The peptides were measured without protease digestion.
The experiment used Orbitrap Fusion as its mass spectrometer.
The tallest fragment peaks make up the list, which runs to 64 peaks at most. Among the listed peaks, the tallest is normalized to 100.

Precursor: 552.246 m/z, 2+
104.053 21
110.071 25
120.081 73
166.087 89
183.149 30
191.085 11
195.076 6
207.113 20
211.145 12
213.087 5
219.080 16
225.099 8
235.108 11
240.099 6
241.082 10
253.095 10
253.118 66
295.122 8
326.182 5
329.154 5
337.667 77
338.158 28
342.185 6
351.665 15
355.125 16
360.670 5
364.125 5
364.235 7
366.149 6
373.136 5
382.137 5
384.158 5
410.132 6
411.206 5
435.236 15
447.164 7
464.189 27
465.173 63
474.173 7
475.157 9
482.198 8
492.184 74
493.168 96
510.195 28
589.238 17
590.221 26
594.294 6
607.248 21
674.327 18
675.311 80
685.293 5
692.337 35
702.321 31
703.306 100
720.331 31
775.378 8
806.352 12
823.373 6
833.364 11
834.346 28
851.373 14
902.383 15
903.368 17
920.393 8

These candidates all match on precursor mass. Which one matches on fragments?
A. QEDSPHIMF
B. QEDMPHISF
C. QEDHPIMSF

C, that is, QEDHPIMSF. Matched b and y fragment ions: 2 for A, 4 for B and 10 for C.

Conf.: 99%
What each peak is: 104.053 imm. M, 110.071 imm. H, 120.081 imm. F, 166.087 y1, 183.149 internal PI-CO, 191.085 internal MS-CO, 211.145 internal PI, 219.080 internal MS, 225.099 internal DH-CO, 235.108 y2-H2O, 240.099 b2-H2O, 241.082 b2-NH3, 253.095 internal DH, 253.118 y2, 295.122 b5-H2O 2+, 342.185 internal PIM, 351.665 b6-H2O 2+, 355.125 b3-H2O, 360.670 b6 2+, 364.125 internal EDH-H2O, 366.149 y3-H2O, 373.136 b3, 382.137 internal EDH, 384.158 y3, 482.198 a4, 492.184 b4-H2O, 493.168 b4-NH3, 510.195 b4, 589.238 b5-H2O, 590.221 b5-NH3, 594.294 y5, 607.248 b5, 692.337 a6, 702.321 b6-H2O, 703.306 b6-NH3, 720.331 b6, 823.373 a7, 833.364 b7-H2O, 834.346 b7-NH3, 851.373 b7, 920.393 b8-H2O